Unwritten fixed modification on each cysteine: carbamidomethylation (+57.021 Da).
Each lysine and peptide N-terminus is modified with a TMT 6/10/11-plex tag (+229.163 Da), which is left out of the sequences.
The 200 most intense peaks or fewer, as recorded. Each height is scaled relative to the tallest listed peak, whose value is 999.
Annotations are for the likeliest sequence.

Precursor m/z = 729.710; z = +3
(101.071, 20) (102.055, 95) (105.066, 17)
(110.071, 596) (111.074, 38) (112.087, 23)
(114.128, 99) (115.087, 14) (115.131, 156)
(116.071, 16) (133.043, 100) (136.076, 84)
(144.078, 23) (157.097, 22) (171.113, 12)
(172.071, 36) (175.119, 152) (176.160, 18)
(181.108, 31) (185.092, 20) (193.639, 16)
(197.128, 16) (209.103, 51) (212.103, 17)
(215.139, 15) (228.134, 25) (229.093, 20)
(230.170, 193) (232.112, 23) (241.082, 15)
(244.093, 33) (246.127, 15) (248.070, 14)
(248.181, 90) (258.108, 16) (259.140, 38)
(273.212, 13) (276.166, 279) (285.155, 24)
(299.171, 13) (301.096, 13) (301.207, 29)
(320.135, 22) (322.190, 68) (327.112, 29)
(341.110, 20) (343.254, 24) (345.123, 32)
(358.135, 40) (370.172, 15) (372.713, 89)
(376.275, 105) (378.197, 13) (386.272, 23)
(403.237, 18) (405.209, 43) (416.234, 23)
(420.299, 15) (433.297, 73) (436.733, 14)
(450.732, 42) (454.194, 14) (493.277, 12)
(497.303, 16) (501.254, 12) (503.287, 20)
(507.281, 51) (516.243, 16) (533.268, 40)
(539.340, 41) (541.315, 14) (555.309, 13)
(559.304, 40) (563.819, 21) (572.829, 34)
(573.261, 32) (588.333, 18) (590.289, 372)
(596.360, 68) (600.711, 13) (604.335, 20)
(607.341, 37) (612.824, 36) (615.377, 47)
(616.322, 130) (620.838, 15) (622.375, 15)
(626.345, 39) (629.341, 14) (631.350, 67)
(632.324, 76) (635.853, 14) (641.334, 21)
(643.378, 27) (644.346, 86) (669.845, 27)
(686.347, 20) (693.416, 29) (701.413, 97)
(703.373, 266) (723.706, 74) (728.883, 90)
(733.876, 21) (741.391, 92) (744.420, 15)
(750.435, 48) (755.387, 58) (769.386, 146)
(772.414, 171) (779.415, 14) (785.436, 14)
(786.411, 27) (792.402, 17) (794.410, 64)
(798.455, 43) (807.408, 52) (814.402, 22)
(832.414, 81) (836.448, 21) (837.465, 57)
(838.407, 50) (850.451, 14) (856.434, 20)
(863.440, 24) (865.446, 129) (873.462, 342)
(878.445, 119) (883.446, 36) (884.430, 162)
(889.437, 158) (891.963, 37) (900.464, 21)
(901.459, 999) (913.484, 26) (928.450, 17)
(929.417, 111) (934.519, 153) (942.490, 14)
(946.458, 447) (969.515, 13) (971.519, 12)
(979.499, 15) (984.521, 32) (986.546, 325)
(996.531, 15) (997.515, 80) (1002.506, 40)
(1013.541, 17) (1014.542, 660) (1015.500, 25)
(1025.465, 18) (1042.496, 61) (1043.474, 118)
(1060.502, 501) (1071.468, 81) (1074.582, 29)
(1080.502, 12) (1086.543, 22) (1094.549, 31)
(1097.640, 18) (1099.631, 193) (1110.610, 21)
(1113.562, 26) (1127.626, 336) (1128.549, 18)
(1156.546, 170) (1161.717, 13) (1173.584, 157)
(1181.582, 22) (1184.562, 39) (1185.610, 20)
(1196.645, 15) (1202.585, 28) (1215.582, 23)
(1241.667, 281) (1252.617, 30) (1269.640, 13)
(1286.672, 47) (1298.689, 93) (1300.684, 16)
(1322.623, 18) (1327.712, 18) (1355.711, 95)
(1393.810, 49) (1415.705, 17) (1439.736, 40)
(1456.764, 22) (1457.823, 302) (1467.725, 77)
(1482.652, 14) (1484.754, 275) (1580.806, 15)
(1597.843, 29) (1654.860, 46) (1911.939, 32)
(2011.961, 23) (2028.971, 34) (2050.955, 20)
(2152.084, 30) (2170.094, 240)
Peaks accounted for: y1 +R = 175.12 | y2 +T = 276.17 | y3 +E = 405.21 | y4 +Q = 533.27 | y5 +G = 590.29 | y6 +I = 703.37 | y7 +E = 832.41 | y8 +G = 889.44 | y9 +G = 946.46 | y10 +N = 1060.50 | y11 +L = 1173.58 | y12 +L = 1286.67 | y13 +E = 1415.71 | b1 +R = 386.27 | b1++ = 193.64 | b3 +QE = 643.38 | b3++ = 322.19 | b4 +E = 772.41 | b5 +E = 901.46 | b6 +L = 1014.54 | b7 +L = 1127.63 | b8 +N = 1241.67 | b9 +G = 1298.69 | b10 +G = 1355.71 | b11 +E = 1484.75 | b12 +I = 1597.84 | b13 +G = 1654.86 | b14++ +Q = 891.96 | y2-NH3 = 259.14 | y4-NH3 = 516.24 | y5-NH3 = 573.26 | y6-NH3 = 686.35 | y7-H2O = 814.40 | y9-H2O = 928.45 | y10-H2O = 1042.50 | y10-NH3 = 1043.47 | y12-NH3 = 1269.64 | b2-NH3 = 497.30 | b3-NH3 = 626.35 | b4-NH3 = 755.39 | b4-NH3++ = 378.20 | b5-H2O = 883.45 | b5-NH3 = 884.43 | b6-H2O = 996.53 | b6-NH3 = 997.52 | b7-H2O++ = 555.31 | b8-NH3++ = 612.82 | b9-NH3++ = 641.33 | b10-NH3++ = 669.85 | b11-NH3 = 1467.73 | b11-H2O++ = 733.88 | b12-NH3 = 1580.81 | a3 = 615.38 | a4 = 744.42 | a5 = 873.46 | a6 = 986.55 | a7 = 1099.63 | a10 = 1327.71 | a11 = 1456.76 | parent-H2O+++ = 723.71 | int NG-CO = 144.08 | int IG = 171.11 | int NG = 172.07 | int LN = 228.13 | int NGG = 229.09 | int GGE = 244.09 | int QE = 258.11 | int LNG = 285.16 | int IGQ = 299.17 | int NGGE = 358.14 | imm(Q) = 101.07 | imm(E) = 102.06 | imm(R-NH3) = 112.09 | intact tag = 230.17
Peptide: RQEEELLNGGEIGQETR - 99%
Mods: only the fixed ones; Elemental formula: C87[13C]4H152N27[15N]O34; Theoretical neutral mass: 2186.1130 Da; Neutral mass: 2186.108 Da

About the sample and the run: Species: Staphylococcus aureus. Conditions of this sample: tmt mix: ticagrelor doses and temperatures (2D thermal proteome profiling). The protein sample was treated with trypsin for digestion. The experiment used Q Exactive as its mass spectrometer.